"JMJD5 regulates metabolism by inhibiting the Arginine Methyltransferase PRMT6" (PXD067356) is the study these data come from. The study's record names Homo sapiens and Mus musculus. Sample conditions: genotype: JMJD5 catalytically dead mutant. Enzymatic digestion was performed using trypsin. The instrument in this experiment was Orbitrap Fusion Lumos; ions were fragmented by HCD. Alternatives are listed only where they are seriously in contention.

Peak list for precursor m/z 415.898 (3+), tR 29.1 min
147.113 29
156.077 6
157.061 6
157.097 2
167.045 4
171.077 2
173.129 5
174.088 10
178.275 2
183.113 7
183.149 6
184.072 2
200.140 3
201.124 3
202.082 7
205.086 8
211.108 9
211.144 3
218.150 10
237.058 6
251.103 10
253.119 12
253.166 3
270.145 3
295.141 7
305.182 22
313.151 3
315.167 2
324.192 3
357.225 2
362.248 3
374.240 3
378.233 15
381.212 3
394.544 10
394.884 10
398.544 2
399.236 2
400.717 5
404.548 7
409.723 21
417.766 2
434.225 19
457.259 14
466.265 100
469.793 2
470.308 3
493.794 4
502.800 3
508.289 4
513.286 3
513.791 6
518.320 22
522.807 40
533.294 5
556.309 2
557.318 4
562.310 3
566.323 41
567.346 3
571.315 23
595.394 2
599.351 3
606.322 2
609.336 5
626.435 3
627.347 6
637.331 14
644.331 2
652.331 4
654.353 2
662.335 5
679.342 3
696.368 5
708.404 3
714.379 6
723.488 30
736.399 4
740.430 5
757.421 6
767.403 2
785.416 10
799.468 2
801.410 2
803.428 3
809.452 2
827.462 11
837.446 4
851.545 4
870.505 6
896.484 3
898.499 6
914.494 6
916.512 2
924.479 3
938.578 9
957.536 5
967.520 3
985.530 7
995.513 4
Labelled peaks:
147.113,y1
174.088,a2
184.072,b2-H2O
200.140,y2-H2O
201.124,y2-NH3
202.082,b2
218.150,y2
305.182,y3
315.167,b3
399.236,internal LRE
400.717,y7-H2O(2+)
409.723,y7(2+)
434.225,y4
457.259,y8-H2O(2+)
466.265,y8(2+)
470.308,internal SLLR
522.807,y9(2+)
533.294,y5
557.318,y10-H2O(2+)
566.323,y10(2+)
644.331,y6-H2O
662.335,y6
696.368,b6-NH3
801.410,y7-NH3
914.494,y8-NH3
924.479,b8-NH3
Suggested sequence: NSLLREVESAK
Match confidence: 0.99
Mods: none | Theoretical neutral mass: 1244.6725 Da | Bond coverage: 10 of 10 | From protein: Liprin-alpha-1 (PPFIA1, Q13136) | Taxon: Homo sapiens | Measured neutral mass: 1244.672 Da | Residues the ladder does not order: none